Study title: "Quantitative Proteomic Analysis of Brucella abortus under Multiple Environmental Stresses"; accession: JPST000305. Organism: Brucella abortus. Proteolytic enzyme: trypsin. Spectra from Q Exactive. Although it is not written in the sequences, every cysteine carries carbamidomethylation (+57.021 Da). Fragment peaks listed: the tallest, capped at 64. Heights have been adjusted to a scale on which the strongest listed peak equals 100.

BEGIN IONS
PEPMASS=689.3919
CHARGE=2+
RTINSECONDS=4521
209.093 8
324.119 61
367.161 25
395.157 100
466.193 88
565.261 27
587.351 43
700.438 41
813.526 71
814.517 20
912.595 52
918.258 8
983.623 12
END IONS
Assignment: [-17.0265]-QPDAAVLIAANALK
How sure: near certain
Theoretical neutral mass: 1376.7664 Da
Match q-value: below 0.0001
Protein match: Phage-related protein (BruAb1_1862, Q57B10)
Protein positions: 270-283
Protein's organism: Brucella abortus
Precursor neutral mass: 1376.769 Da
Peak identities: b2 at 209.093, b3 at 324.119, a4 at 367.161, b4 at 395.157, b5 at 466.193, b6 at 565.261, y6 at 587.351, y7 at 700.438, y8 at 813.526, y9 at 912.595, y10 at 983.623